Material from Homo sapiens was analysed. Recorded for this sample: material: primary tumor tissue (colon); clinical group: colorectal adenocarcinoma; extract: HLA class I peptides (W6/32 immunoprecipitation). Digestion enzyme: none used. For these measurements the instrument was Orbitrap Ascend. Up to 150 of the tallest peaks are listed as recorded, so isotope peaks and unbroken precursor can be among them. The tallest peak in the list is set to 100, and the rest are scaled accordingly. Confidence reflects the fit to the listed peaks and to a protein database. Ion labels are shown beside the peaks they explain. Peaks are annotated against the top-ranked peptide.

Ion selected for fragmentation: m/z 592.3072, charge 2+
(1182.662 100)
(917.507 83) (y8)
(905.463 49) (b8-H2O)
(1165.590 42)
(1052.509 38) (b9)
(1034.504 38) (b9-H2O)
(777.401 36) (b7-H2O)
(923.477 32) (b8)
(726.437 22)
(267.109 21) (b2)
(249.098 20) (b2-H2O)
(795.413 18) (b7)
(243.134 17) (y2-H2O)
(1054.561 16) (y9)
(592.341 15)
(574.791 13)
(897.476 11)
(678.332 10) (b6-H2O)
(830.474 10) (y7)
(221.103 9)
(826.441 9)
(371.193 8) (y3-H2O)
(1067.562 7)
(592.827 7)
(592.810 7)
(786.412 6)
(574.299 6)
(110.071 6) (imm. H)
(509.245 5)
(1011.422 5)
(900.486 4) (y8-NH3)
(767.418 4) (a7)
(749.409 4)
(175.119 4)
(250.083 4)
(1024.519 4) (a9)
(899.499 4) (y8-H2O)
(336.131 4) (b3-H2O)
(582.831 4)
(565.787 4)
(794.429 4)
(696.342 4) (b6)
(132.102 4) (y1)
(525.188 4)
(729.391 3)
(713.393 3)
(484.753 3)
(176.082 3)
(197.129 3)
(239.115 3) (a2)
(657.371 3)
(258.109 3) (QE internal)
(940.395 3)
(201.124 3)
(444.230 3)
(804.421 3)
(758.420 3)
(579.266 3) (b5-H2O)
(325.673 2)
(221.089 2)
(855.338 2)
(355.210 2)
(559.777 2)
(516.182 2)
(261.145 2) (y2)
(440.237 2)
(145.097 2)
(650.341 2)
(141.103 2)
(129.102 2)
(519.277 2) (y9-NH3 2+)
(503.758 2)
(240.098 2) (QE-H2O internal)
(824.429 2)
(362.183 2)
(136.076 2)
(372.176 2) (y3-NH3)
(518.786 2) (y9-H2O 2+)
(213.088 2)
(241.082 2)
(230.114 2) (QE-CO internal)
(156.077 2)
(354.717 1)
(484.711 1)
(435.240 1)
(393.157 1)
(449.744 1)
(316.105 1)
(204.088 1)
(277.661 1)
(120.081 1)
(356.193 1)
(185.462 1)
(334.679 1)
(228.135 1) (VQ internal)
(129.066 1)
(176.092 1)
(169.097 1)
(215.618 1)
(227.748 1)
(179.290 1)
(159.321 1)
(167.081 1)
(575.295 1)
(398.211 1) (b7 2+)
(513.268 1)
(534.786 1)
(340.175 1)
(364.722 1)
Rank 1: EHSSRVVQEL (confidence 99%)
Mods: none | Calculated mass: 1182.5993 Da | Precursor mass error: +0.5 ppm | Intensity explained: 54% | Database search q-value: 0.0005 | Protein: DNA-directed DNA/RNA polymerase mu (POLM, Q9NP87) | Location: 207-216 | Species: Homo sapiens | Stretches of unproven order: S4-V6